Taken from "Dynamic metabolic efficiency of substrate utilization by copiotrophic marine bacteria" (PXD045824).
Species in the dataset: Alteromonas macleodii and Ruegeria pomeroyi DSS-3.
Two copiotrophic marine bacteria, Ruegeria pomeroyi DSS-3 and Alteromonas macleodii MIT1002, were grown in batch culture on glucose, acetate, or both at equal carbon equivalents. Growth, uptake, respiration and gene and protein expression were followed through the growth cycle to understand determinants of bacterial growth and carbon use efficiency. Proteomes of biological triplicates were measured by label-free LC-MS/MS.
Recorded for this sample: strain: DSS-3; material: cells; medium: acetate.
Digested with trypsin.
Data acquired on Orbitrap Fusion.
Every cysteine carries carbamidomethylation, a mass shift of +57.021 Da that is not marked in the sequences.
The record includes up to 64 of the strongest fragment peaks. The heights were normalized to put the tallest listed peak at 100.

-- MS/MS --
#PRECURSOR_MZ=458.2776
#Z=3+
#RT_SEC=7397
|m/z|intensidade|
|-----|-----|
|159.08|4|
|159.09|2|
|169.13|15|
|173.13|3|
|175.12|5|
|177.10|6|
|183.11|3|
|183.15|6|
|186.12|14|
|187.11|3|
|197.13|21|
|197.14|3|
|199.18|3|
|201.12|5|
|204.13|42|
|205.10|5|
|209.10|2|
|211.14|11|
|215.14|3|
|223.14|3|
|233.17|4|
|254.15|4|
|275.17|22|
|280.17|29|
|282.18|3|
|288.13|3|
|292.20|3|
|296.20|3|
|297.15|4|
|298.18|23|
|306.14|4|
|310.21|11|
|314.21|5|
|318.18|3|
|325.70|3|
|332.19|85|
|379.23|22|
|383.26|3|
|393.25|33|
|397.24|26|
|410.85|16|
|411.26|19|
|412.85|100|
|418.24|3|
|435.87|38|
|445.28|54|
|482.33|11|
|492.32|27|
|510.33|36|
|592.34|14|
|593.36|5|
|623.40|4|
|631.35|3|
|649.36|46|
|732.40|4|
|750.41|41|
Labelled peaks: internal TG 159.08; internal PV-CO 169.13; internal VT-CO 173.13; internal GF-CO 177.10; internal VT-H2O 183.11; a2 183.15; y2-H2O 186.12; y2-NH3 187.11; internal PV 197.13; internal VT 201.12; y2 204.13; internal GF 205.10; b2 211.14; internal IT 215.14; y5++ 223.14; y3 275.17; internal PVT-H2O 280.17; internal TGF-H2O 288.13; b3-H2O 292.20; internal TVI-H2O 296.20; internal PVT 298.18; internal TGF 306.14; b3 310.21; internal TVI 314.21; internal GFL 318.18; y4 332.19; a4 383.26; b4-H2O 393.25; internal PVTV 397.24; b4 411.26; y5 445.28; a5 482.33; b5-H2O 492.32; b5 510.33; y6 592.34; y7 649.36; y8-H2O 732.40; y8 750.41
Candidate: LPVTVITGFLGAGK
Certainty: 99%
Could also be: none
PTMs: none
Formula: C65H109N15O17
Explained intensity: 74%
Bond coverage: 11 of 13
From protein: CobW (SPO2862, Q5LPI6)
Taxon: Ruegeria pomeroyi
Order not shown by the fragments: L1-P2, G13-K14